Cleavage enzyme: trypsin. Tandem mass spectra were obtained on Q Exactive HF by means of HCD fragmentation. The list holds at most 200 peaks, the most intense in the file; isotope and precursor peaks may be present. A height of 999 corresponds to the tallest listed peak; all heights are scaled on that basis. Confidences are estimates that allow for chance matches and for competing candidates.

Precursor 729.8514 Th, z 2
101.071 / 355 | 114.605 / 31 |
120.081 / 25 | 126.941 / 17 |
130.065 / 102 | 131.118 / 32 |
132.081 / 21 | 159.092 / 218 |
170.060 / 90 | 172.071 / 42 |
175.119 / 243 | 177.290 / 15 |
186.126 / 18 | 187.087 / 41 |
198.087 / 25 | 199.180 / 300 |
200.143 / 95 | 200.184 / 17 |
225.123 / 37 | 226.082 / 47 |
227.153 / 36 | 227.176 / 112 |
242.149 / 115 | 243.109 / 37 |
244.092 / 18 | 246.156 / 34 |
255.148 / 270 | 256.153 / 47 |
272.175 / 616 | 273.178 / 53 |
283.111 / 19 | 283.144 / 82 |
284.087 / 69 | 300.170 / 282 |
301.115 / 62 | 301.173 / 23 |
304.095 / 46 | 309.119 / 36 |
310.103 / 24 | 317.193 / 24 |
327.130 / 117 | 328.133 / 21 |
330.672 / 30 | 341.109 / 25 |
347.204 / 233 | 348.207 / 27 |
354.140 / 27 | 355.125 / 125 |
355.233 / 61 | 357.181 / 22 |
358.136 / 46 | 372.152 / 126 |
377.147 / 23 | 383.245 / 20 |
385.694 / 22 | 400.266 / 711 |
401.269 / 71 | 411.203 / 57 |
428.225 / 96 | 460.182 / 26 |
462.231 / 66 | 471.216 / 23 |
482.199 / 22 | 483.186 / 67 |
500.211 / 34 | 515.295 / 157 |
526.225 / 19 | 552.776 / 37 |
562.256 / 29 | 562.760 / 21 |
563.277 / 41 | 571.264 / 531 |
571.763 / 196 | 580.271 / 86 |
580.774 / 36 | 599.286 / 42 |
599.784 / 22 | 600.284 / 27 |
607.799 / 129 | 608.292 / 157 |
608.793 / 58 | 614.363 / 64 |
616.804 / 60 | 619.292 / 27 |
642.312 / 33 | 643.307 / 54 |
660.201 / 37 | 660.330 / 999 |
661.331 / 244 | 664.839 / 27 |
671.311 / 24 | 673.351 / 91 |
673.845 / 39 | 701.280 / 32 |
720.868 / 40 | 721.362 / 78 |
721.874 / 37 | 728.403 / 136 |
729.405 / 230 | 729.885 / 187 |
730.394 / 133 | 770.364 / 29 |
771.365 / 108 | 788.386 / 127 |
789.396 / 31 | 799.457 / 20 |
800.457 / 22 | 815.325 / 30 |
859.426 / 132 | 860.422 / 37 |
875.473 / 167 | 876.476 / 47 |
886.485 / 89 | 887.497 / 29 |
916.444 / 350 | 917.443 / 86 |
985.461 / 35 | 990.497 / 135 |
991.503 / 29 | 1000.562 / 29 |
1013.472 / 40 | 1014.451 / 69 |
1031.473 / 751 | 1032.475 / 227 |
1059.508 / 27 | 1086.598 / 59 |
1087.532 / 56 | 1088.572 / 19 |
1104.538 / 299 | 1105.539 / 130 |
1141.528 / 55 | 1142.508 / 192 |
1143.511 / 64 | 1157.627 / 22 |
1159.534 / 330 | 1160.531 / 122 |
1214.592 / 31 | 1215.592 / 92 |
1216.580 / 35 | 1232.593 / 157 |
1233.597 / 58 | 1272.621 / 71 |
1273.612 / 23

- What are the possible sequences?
    WLQN(+0.98)GAQPTDTAR (confidence 99%)

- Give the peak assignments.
  175.12 y1; 246.16 y2; 347.20 y3; 462.23 y4; 563.28 y5; 660.33 y6; 330.67 y6 2+; 788.39 y7; 859.43 y8; 916.44 y9; 1031.47 y10; 1159.53 y11; 580.27 y11 2+; 1272.62 y12; 300.17 b2; 428.23 b3; 671.31 b6; 642.31 y6-H2O; 643.31 y6-NH3; 771.37 y7-NH3; 385.69 y7-H2O 2+; 1013.47 y10-H2O; 1014.45 y10-NH3; 1141.53 y11-H2O; 1142.51 y11-NH3; 571.26 y11-H2O 2+; 411.20 b3-NH3; 526.23 b4-NH3; 272.18 a2; 242.15 int LQ; 244.09 int QN(+0.98); 301.12 int QN(+0.98)G; 372.15 int QN(+0.98)GA; 101.07 imm. Q; 159.09 imm. W; 273.18 a2 isotope; 301.17 b2 isotope; 348.21 y3 isotope; 571.76 y11-H2O 2+ isotope; 580.77 y11 2+ isotope; 661.33 y6 isotope; 789.40 y7 isotope; 860.42 y8 isotope; 917.44 y9 isotope; 1032.48 y10 isotope; 1143.51 y11-NH3 isotope; 1160.53 y11 isotope

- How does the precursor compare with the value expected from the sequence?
  m/z (calc) = 729.8522; error = -1.1 ppm.

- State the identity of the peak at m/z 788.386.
  The ion y7 gives the peak at m/z 788.386; it corresponds to the last 7 residues (QPTDTAR), charge 1+.

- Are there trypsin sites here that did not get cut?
  Zero missed sites.